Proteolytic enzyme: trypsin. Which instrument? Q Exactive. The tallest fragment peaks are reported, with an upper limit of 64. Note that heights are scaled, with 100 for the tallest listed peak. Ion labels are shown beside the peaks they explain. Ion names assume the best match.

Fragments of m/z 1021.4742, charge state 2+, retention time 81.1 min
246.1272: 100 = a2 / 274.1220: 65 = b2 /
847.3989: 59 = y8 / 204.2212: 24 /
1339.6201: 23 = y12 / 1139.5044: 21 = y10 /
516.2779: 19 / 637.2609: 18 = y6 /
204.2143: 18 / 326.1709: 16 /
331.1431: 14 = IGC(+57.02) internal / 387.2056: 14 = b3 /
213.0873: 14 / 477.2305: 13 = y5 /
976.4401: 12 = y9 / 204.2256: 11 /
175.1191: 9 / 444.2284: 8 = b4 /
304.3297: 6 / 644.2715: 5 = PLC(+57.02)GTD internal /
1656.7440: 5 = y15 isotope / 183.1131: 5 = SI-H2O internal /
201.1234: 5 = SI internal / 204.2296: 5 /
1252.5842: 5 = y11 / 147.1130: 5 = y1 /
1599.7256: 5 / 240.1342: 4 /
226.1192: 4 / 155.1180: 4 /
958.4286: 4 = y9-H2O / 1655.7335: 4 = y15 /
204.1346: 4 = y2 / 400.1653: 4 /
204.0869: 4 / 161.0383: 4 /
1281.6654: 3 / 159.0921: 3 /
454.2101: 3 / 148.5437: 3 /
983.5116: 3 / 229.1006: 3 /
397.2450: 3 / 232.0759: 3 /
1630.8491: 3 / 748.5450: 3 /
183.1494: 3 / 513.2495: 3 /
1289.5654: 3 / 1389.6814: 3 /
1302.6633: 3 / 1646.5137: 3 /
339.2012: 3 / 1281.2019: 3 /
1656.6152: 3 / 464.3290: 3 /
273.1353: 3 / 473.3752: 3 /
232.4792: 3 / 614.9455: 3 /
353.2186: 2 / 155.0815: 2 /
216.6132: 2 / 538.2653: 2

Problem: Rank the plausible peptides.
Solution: C(+57.02)IIGC(+57.02)VSIYEPLC(+57.02)GTDGK (99%)

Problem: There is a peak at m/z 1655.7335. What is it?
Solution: The peak at m/z 1655.7335 is assigned to y15, which represents the last 15 residues (GCVSIYEPLCGTDGK), charge 1+.

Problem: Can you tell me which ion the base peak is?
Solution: The ion at m/z 246.1272 is a2, corresponding to the first 2 residues (CI), charge 1+, minus CO.

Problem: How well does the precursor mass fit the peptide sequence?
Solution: Calculation gives m/z 1021.4732, hence an error of +1.0 ppm.

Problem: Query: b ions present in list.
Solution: b2, b3 and b4.